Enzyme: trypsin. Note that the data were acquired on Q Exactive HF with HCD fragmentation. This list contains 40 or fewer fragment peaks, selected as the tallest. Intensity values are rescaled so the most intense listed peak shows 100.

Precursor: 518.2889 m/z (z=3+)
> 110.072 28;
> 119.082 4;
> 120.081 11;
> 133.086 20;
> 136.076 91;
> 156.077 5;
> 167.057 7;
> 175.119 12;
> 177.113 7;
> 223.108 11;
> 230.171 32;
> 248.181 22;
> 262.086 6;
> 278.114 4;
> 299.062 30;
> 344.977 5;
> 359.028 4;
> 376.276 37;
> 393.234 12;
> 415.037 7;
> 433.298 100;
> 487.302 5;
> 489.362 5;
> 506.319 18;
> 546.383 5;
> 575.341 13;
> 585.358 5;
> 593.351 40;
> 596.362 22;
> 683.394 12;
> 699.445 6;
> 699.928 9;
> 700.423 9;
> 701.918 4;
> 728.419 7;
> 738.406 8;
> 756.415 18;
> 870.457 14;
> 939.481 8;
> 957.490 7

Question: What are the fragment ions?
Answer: 376.276 (y1 +K[TMT6plex]), 433.298 (y2 +G), 596.362 (y3 +Y), 683.394 (y4 +S), 393.234 (b1 +[TMT6plex]-Y), 506.319 (b2 +I), 593.351 (b3 +S), 756.415 (b4 +Y), 870.457 (b5 +N), 957.490 (b6 +S), 575.341 (b3-H2O), 738.406 (b4-H2O), 939.481 (b6-H2O), 728.419 (a4), 278.114 (internal YN), 136.076 (imm. Y), 230.171 (tag ion)

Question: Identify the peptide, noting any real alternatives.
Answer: [TMT6plex]-YISYNSYGK[TMT6plex] [high]

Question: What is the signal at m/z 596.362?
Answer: The peak at m/z 596.362 comes from y3, that is, the last 3 residues (YGK), charge 1+.

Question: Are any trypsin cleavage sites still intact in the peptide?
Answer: No.